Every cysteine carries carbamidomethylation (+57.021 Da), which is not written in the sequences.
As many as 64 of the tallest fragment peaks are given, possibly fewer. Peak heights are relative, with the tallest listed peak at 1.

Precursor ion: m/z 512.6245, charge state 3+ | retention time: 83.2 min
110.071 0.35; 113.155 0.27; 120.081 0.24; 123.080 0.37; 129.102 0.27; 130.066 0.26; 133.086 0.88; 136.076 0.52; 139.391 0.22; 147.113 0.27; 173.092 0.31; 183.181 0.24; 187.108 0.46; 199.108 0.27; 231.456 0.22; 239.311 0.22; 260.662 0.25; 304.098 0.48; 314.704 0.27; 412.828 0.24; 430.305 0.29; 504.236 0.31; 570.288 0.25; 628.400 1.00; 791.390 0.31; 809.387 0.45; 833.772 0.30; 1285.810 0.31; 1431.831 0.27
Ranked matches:
#1 DVLHSWAVPTLGLK (prob. 0.85)
#2 another sequence or form (prob. 0.15)
Mods: none
Molecular formula: C72H114N18O19
Theoretical neutral mass: 1534.8508 Da
Precursor error: +0.6 ppm
Backbone bonds with an ion: 4 of 13
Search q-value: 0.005
Protein: Cytochrome c oxidase subunit 2 (MT-CO2, P00403)
Species: Homo sapiens
Measured neutral mass: 1534.852 Da
What each peak is:
y1 147.11
y4 430.31
y6 628.40
y6^2+ 314.70
b7 809.39
y1-H2O 129.10
b7-H2O 791.39
a2 187.11
H immonium 110.07

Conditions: Organism: Homo sapiens. The sample: strain: SGBS; material: differentiating adipocytes (cells); treatment: adipogenic differentiation; extract: acetyl-lysine immunoaffinity enriched peptides. Peptides were produced with trypsin as the protease. Acquired on Q Exactive HF.